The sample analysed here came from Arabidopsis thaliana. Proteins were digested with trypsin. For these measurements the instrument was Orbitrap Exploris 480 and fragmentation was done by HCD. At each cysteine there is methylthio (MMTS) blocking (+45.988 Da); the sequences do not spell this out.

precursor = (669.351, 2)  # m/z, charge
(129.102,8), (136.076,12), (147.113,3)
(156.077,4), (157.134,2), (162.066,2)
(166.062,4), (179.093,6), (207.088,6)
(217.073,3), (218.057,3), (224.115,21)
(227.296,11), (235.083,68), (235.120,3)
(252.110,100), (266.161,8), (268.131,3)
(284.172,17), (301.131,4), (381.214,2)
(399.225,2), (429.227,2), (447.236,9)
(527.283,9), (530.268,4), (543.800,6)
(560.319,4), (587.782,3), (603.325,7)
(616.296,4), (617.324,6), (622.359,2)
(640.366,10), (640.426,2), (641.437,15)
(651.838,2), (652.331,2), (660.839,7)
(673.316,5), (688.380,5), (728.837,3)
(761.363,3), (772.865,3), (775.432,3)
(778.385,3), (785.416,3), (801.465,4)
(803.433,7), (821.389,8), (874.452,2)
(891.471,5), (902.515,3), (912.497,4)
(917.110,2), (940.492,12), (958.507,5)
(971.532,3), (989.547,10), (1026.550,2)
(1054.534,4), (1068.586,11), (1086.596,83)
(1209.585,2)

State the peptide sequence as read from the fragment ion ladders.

In neutral form, the 2+ precursor at m/z 669.351 has a mass of 1336.687 Da.

y-ion series, C-terminus onward, starting at 19.018 (water plus a proton):
y1 147.113: +128.095 = K
y2 284.172: +137.059 = H
y3 447.236: +163.064 = Y
y4 560.319: +113.083 = L/I
y5 688.380: +128.061 = Q
y6 801.465: +113.085 = L/I
y7 902.515: +101.050 = T
y8 989.547: +87.032 = S
y9 1086.596: +97.049 = P
Subtracting the last y ion from MH+: 251.10 = a gap that may be H + N (this step gives no order)

b ions in order from the N-terminus, measured from a proton (1.007):
b2 252.110: +251.103 = a gap that may be H + N (this step gives no order)
b ion 778.385: +526.275 = residues not identified by this step
b ion 891.471: +113.086 = L/I
b ion 1054.534: +163.063 = Y
The whole peptide (MH+ - H2O) lies 265.15 above the last b ion, matching a gap that may be H + K (this step gives no order)

Sequence with mass gaps: <251.103>PSTLQLYHK. Any L could be I.

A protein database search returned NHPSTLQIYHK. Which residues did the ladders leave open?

Gap 251.103 -> NH (251.102)
Whole peptide: calculated 1336.689 Da, measured 1336.687.

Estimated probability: 99%
Fragment assignments: 129.102 [y1-H2O], 136.076 [imm. Y], 147.113 [y1], 224.115 [a2], 235.083 [b2-NH3], 235.120 [internal HP], 252.110 [b2], 266.161 [y2-H2O], 284.172 [y2], 301.131 [internal YH], 399.225 [internal PSTL], 429.227 [y3-H2O], 447.236 [y3], 527.283 [internal PSTLQ], 543.800 [y9(2+)], 560.319 [y4], 587.782 [b10-NH3(2+)], 603.325 [y10-H2O(2+)], 640.366 [internal PSTLQI], 660.839 [p-NH3(2+)], 688.380 [y5], 761.363 [b7-NH3], 778.385 [b7], 801.465 [y6], 874.452 [b8-NH3], 891.471 [b8], 902.515 [y7], 971.532 [y8-H2O], 989.547 [y8], 1054.534 [b9], 1068.586 [y9-H2O], 1086.596 [y9]